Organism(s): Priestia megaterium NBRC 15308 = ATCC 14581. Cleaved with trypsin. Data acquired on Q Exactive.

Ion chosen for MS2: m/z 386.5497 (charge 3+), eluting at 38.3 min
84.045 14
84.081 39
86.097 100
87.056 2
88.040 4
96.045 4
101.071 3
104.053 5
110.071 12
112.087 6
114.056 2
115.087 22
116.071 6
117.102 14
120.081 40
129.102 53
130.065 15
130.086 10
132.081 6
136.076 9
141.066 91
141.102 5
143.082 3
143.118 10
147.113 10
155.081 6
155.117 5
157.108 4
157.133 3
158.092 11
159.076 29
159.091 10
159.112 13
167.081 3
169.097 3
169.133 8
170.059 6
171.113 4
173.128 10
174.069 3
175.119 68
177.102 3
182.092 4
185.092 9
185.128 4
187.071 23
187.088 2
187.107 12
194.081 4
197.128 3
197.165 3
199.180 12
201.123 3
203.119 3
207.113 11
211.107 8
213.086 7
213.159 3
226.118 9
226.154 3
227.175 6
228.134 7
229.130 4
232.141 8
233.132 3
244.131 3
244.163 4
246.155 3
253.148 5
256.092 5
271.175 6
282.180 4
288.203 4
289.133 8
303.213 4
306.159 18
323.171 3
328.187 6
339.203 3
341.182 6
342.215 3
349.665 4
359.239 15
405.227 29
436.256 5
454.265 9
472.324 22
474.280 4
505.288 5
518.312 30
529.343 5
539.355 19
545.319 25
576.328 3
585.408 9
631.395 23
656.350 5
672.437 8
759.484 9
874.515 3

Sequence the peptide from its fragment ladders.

Precursor m/z 386.5497 at 3+ works out to 1156.627 Da neutral mass.

y ladder, read from the C-terminal end, beginning with water plus a proton (19.018):
y1 175.119: +156.101 = R
y2 306.159: +131.040 = M
y3 405.227: +99.068 = V
y4 518.312: +113.085 = L/I
y5 631.395: +113.083 = L/I
y6 759.484: +128.089 = K
y7 874.515: +115.031 = D
Mass difference, last y ion to MH+: 283.12 = tentatively P + W, order unknown

So far the sequence reads <gap 283.12>DKLLVMR, with masses in place of the unread parts. Leu and Ile weigh the same, so both are written L.

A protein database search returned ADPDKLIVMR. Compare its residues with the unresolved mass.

ADP weighs 283.117, for the gap of 283.12.
Its calculated mass is 1156.627 Da, and the precursor gives 1156.627.

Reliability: 99%
Peak labels: 86.097 imm. L/I; 175.119 y1+; 84.081 imm. K-NH3; 518.312 y4+; 159.076 a2+; 405.227 y3+; 631.395 y5+; 187.071 b2+; 306.159 y2+; 158.092 y1-NH3+; 454.265 internal PDKL; 759.484 y6+; 289.133 y2-NH3+; 112.087 imm. R-NH3; 341.182 internal PDK; 104.053 imm. M; 88.040 imm. D; 157.108 y1-H2O+; 203.119 y3++; 874.515 y7+